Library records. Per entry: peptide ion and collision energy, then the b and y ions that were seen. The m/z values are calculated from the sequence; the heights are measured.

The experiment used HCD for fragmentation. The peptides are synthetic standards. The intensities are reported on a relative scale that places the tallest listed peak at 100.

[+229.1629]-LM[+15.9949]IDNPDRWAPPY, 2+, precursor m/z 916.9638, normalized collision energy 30
* m/z 279.134, intensità 25 y2
* m/z 343.254, intensità 20 b1
* m/z 376.187, intensità 100 y3
* m/z 447.224, intensità 2 y4
* m/z 490.290, intensità 6 b2
* m/z 600.816, intensità 6 b8++
* m/z 603.374, intensità 2 b3
* m/z 693.856, intensità 3 b9++
* m/z 718.401, intensità 15 b4
* m/z 729.374, intensità 14 b10++
* m/z 777.900, intensità 6 b11++
* m/z 789.404, intensità 16 y6
* m/z 832.444, intensità 5 b5
* m/z 1001.484, intensità 5 y8
* m/z 1044.523, intensità 3 b7
* m/z 1115.527, intensità 14 y9
* m/z 1230.554, intensità 2 y10
* m/z 1343.638, intensità 1 y11
* m/z 1457.741, intensità 2 b10

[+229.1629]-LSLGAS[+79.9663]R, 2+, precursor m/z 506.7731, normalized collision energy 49
* m/z 175.119, intensità 41 y1
* m/z 343.254, intensità 55 b1
* m/z 430.286, intensità 100 b2
* m/z 543.370, intensità 23 b3
* m/z 600.392, intensità 39 b4
* m/z 671.429, intensità 3 b5

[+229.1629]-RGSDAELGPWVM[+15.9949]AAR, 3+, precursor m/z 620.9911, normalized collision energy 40
* m/z 175.119, intensità 29 y1
* m/z 193.639, intensità 2 b1++
* m/z 222.150, intensità 2 b2++
* m/z 246.156, intensità 5 y2
* m/z 265.666, intensità 3 b3++
* m/z 317.193, intensità 13 y3
* m/z 323.180, intensità 100 b4++
* m/z 358.698, intensità 14 b5++
* m/z 386.271, intensità 6 b1
* m/z 423.219, intensità 63 b6++
* m/z 423.718, intensità 23 y7++
* m/z 464.229, intensità 8 y4
* m/z 479.761, intensità 11 b7++
* m/z 508.272, intensità 37 b8++
* m/z 508.771, intensità 14 y9++
* m/z 530.325, intensità 3 b3
* m/z 556.799, intensità 17 b9++
* m/z 563.297, intensità 13 y5
* m/z 645.352, intensità 37 b4
* m/z 649.838, intensità 9 b10++
* m/z 699.372, intensità 15 b11++
* m/z 716.389, intensità 11 b5
* m/z 749.376, intensità 9 y6
* m/z 845.431, intensità 44 b6
* m/z 846.429, intensità 16 y7
* m/z 903.451, intensità 3 y8
* m/z 958.516, intensità 7 b7
* m/z 1015.537, intensità 20 b8
* m/z 1016.535, intensità 9 y9

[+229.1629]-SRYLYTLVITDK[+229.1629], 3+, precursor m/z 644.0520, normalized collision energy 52
* m/z 237.155, intensità 48 b2++
* m/z 317.202, intensità 20 b1
* m/z 318.687, intensità 12 b3++
* m/z 375.229, intensità 10 b4++
* m/z 376.276, intensità 100 y1
* m/z 456.761, intensità 18 b5++
* m/z 473.303, intensità 23 b2
* m/z 491.303, intensità 26 y2
* m/z 507.285, intensità 30 b6++
* m/z 563.827, intensità 9 b7++
* m/z 591.353, intensità 42 y8++
* m/z 592.350, intensità 50 y3
* m/z 636.367, intensità 7 b3
* m/z 705.434, intensità 21 y4
* m/z 749.451, intensità 13 b4
* m/z 912.514, intensità 7 b5
* m/z 1013.562, intensità 15 b6

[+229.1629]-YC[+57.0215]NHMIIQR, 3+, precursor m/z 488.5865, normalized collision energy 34
* m/z 175.119, intensità 49 y1
* m/z 303.178, intensità 9 y2
* m/z 393.234, intensità 10 b1
* m/z 399.226, intensità 21 y6++
* m/z 402.687, intensità 67 b4++
* m/z 416.262, intensità 37 y3
* m/z 468.207, intensità 12 b5++
* m/z 524.749, intensità 10 b6++
* m/z 529.346, intensità 100 y4
* m/z 553.264, intensità 18 b2
* m/z 660.386, intensità 84 y5
* m/z 667.307, intensità 67 b3
* m/z 797.445, intensità 6 y6
* m/z 804.366, intensità 12 b4

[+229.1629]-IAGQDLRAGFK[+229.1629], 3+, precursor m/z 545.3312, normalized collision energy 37
* m/z 343.254, intensità 5 b1
* m/z 376.276, intensità 3 y1
* m/z 404.256, intensità 1 y5++
* m/z 414.291, intensità 2 b2
* m/z 460.798, intensità 100 y6++
* m/z 471.313, intensità 1 b3
* m/z 492.295, intensità 2 b7++
* m/z 523.344, intensità 1 y2
* m/z 580.366, intensità 3 y3
* m/z 599.371, intensità 1 b4
* m/z 646.370, intensità 3 y10++
* m/z 651.403, intensità 4 y4
* m/z 714.398, intensità 20 b5

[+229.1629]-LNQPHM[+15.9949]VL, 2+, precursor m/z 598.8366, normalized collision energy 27
* m/z 343.254, intensità 2 b1
* m/z 378.206, intensità 8 y3
* m/z 410.237, intensità 42 b5++
* m/z 457.297, intensità 3 b2
* m/z 483.755, intensità 100 b6++
* m/z 515.265, intensità 2 y4
* m/z 533.289, intensità 70 b7++
* m/z 585.356, intensità 20 b3
* m/z 612.317, intensità 7 y5
* m/z 682.409, intensità 1 b4
* m/z 819.467, intensità 14 b5

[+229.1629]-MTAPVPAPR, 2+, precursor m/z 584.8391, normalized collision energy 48
* m/z 175.119, intensità 40 y1
* m/z 272.172, intensità 38 y2
* m/z 343.209, intensità 4 y3
* m/z 361.211, intensità 49 b1
* m/z 440.262, intensità 34 y4
* m/z 462.258, intensità 51 b2
* m/z 533.295, intensità 100 b3
* m/z 539.330, intensità 2 y5
* m/z 630.348, intensità 15 b4
* m/z 636.383, intensità 15 y6
* m/z 707.420, intensità 9 y7
* m/z 729.417, intensità 28 b5
* m/z 808.468, intensità 6 y8

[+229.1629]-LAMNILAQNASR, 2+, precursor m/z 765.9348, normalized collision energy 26
* m/z 175.119, intensità 34 y1
* m/z 262.151, intensità 7 y2
* m/z 333.188, intensità 7 y3
* m/z 343.254, intensità 100 b1
* m/z 414.291, intensità 60 b2
* m/z 447.231, intensità 9 y4
* m/z 545.332, intensità 36 b3
* m/z 575.290, intensità 12 y5
* m/z 646.327, intensità 28 y6
* m/z 659.375, intensità 31 b4
* m/z 759.411, intensità 40 y7
* m/z 772.459, intensità 47 b5
* m/z 872.495, intensità 16 y8
* m/z 885.543, intensità 40 b6
* m/z 956.580, intensità 27 b7
* m/z 986.538, intensità 31 y9
* m/z 1084.639, intensità 14 b8
* m/z 1117.578, intensità 31 y10
* m/z 1188.615, intensità 66 y11
* m/z 1198.682, intensità 6 b9
* m/z 1269.719, intensità 6 b10
* m/z 1356.751, intensità 10 b11

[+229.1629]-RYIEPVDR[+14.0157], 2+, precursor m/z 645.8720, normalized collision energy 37
* m/z 189.135, intensità 100 y1
* m/z 304.162, intensità 3 y2
* m/z 386.271, intensità 13 b1
* m/z 396.234, intensità 5 b4++
* m/z 444.761, intensità 6 b5++
* m/z 494.295, intensità 3 b6++
* m/z 500.283, intensità 23 y4
* m/z 549.335, intensità 3 b2
* m/z 551.808, intensità 21 b7++
* m/z 629.325, intensità 2 y5
* m/z 662.419, intensità 3 b3
* m/z 742.409, intensità 6 y6
* m/z 791.461, intensità 17 b4
* m/z 905.473, intensità 17 y7
* m/z 987.582, intensità 2 b6
* m/z 1102.609, intensità 37 b7